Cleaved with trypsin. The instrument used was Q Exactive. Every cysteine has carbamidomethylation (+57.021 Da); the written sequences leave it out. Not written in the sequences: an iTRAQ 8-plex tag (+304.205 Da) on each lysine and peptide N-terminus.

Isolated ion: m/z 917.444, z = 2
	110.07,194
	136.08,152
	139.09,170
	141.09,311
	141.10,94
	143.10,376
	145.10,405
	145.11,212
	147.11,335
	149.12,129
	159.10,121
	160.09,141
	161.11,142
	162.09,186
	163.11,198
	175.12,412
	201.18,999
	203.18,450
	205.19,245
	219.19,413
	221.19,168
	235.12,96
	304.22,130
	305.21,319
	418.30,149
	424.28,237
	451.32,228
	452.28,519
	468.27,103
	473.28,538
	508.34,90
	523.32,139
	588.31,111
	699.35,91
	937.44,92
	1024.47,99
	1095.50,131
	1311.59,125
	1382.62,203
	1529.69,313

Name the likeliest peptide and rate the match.
FASEASGYQ[Deamidated]DNIAR (confidence 90%)

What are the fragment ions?
y4 at 473.28; b1 at 452.28; y1 at 175.12; a1 at 424.28; y13 at 1382.62; imm Y at 136.08; b2 at 523.32; y10 at 1095.50; y12 at 1311.59; y5 at 588.31; y9 at 1024.47; y8 at 937.44; y6-H2O at 699.35